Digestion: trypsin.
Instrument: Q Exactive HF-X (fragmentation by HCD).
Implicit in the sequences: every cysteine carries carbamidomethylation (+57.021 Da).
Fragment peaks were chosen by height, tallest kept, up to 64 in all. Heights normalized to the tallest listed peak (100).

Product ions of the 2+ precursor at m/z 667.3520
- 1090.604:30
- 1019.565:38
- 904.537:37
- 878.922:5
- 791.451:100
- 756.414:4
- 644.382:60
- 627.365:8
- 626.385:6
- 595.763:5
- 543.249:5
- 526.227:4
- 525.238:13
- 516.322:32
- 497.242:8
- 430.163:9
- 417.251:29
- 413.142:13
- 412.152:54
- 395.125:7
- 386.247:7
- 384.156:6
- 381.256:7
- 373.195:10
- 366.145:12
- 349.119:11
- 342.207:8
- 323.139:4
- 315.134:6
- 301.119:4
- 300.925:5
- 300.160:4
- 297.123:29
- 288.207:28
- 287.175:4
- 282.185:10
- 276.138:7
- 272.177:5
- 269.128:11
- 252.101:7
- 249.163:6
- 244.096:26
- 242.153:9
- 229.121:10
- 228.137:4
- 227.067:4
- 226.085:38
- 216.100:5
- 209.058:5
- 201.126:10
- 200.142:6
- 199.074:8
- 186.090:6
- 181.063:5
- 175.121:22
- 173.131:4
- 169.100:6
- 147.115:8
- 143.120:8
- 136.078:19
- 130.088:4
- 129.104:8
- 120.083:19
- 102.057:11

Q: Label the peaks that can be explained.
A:
y1: 175.121
y2: 288.207
y3: 417.251
y4: 516.322
y5: 644.382
y6: 791.451
y7: 904.537
y8: 1019.565
y9: 1090.604
b2: 244.096
b3: 315.134
b4: 430.163
b5: 543.249
b2-H2O: 226.085
b2-NH3: 227.067
b3-H2O: 297.123
b4-H2O: 412.152
b5-H2O: 525.238
a1: 102.057
a2: 216.100
int NA: 186.090
int QV-CO: 200.142
int DL-CO: 201.126
int QV: 228.137
int DL: 229.121
int FQ: 276.138
int ADL: 300.160
int NAD: 301.119
int VEI: 342.207
immonium F: 120.083

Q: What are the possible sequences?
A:
#1 ENADLFQVEIR (very high, 99%)

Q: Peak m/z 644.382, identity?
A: The peak at m/z 644.382 comes from y5, that is, the last 5 residues (QVEIR), charge 1+.

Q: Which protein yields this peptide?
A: Lipoprotein (CKN69_07230, A0A7Z8CYJ7, Carnobacterium divergens), residues 307 to 317; the same sequence is also encoded elsewhere (other genes: 1).

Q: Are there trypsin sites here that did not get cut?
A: None were missed.